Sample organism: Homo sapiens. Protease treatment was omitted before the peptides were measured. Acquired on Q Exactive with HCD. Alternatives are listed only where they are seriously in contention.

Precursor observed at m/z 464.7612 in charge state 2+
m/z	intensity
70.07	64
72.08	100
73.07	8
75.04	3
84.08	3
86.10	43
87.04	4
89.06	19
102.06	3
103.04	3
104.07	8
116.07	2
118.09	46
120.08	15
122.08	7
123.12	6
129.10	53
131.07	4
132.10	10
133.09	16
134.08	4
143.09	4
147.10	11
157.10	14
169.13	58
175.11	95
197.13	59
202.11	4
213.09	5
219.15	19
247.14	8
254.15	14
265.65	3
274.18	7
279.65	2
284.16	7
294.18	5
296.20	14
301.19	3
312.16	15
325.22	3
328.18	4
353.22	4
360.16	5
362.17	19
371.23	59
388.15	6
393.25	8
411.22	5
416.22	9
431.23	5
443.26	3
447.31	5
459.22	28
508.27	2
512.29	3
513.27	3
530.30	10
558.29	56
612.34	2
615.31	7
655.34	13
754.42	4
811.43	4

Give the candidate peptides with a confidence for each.
VFDPVPVGV
ID confidence: confident, 99%

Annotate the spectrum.
m/z 118.09: y1
m/z 175.11: y2
m/z 274.18: y3
m/z 371.23: y4
m/z 247.14: b2
m/z 362.17: b3
m/z 459.22: b4
m/z 558.29: b5
m/z 655.34: b6
m/z 754.42: b7
m/z 811.43: b8
m/z 157.10: y2-H2O
m/z 353.22: y4-H2O
m/z 219.15: a2
m/z 431.23: a4
m/z 530.30: a5
m/z 169.13: int. PV-CO
m/z 197.13: int. PV
m/z 213.09: int. DP
m/z 254.15: int. PVG
m/z 294.18: int. PVP
m/z 296.20: int. VPV
m/z 312.16: int. DPV
m/z 360.16: int. FDP
m/z 393.25: int. PVPV
m/z 70.07: P immonium
m/z 72.08: V immonium
m/z 120.08: F immonium

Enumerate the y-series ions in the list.
y1, y2, y3 and y4.

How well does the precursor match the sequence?
The expected m/z is 464.7606, making the error +1.4 ppm.

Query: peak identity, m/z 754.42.
The ion at m/z 754.42 is b7, corresponding to the first 7 residues (VFDPVPV), charge 1+.